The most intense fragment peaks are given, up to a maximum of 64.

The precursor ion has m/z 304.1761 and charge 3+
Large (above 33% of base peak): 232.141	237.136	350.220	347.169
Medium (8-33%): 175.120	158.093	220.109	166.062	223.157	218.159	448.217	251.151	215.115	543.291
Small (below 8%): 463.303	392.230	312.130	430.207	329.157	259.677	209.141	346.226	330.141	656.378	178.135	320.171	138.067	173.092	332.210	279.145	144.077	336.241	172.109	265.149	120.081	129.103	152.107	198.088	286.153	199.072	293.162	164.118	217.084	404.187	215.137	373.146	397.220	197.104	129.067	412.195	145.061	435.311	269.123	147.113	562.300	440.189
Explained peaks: 175.120 [y1 +R] | 232.141 [y2 +G] | 347.169 [y3 +D] | 448.217 [y4 +T] | 237.136 [b2 +VH] | 350.220 [b3 +I] | 463.303 [b4 +L] | 158.093 [y1-NH3] | 215.115 [y2-NH3] | 329.157 [y3-H2O] | 330.141 [y3-NH3] | 430.207 [y4-H2O] | 543.291 [y5-H2O] | 656.378 [y6-H2O] | 397.220 [y7-H2O^2+] | 332.210 [b3-H2O] | 209.141 [a2] | 435.311 [a4] | 199.072 [TD-H2O internal] | 217.084 [TD internal] | 223.157 [HI-CO internal] | 251.151 [HI internal]
Call: VHILTDGR 0.99
Mods: none; Molecular formula: C39H67N13O12; Monoisotopic mass: 909.5032 Da; Matched intensity: 79%; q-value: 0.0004; Residues whose order the peaks leave open: V1-H2

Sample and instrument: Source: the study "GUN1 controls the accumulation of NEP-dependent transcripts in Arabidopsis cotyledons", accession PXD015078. The material is from Arabidopsis thaliana. Conditions of this sample: strain: Col-0; genotype: wild type; material: seedlings (cotyledons); treatment: none (no lincomycin); time: 6 days after sowing; extract: soluble protein fraction. The protein sample was treated with trypsin for digestion. What were the spectra measured on? Q Exactive.